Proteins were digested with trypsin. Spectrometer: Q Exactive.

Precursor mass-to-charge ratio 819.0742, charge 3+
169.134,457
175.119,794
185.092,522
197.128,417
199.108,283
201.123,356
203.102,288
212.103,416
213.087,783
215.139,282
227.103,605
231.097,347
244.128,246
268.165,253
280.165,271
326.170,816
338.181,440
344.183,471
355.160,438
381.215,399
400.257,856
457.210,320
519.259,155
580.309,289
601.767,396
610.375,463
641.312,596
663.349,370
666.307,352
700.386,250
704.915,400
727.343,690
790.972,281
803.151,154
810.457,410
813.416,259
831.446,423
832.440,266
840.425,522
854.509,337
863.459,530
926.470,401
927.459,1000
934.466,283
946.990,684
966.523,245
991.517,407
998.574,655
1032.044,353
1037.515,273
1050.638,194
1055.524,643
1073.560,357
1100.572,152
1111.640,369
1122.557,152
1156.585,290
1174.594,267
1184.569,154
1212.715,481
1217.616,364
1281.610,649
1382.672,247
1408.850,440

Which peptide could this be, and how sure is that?
ETLMLDKLETPEQSIM[+15.9949]EIYR
P(correct): 0.99
Close rivals: nothing close

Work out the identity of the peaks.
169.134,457 n/a
175.119,794 y1
185.092,522 n/a
197.128,417 internal TL-H2O
199.108,283 internal TP
201.123,356 internal SI
203.102,288 a2
212.103,416 n/a
213.087,783 b2-H2O
215.139,282 internal TL
227.103,605 internal PE
231.097,347 b2
244.128,246 internal DK
268.165,253 n/a
280.165,271 n/a
326.170,816 b3-H2O
338.181,440 y2
344.183,471 b3
355.160,438 internal PEQ
381.215,399 n/a
400.257,856 n/a
457.210,320 b4-H2O
519.259,155 y8-H2O²⁺
580.309,289 y4
601.767,396 n/a
610.375,463 n/a
641.312,596 y10²⁺
663.349,370 y5-CH4SO
666.307,352 n/a
700.386,250 n/a
704.915,400 n/a
727.343,690 y5
790.972,281 n/a
803.151,154 n/a
810.457,410 n/a
813.416,259 b7-H2O
831.446,423 n/a
832.440,266 n/a
840.425,522 y6
854.509,337 n/a
863.459,530 y7-CH4SO
926.470,401 n/a
927.459,1000 y7
934.466,283 y15²⁺
946.990,684 n/a
966.523,245 n/a
991.517,407 y8-CH4SO
998.574,655 n/a
1032.044,353 n/a
1037.515,273 y8-H2O
1050.638,194 n/a
1055.524,643 y8
1073.560,357 b9
1100.572,152 n/a
1111.640,369 n/a
1122.557,152 n/a
1156.585,290 b10-H2O
1174.594,267 b10
1184.569,154 y9
1212.715,481 n/a
1217.616,364 y10-CH4SO
1281.610,649 y10
1382.672,247 y11
1408.850,440 n/a

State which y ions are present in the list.
y1, y2, y4, y5, y6, y7, y8, y9, y10, y11 and y15.

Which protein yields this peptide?
DNA-directed RNA polymerase subunit beta (rpoB, Q1D7U3), residues 371 to 390.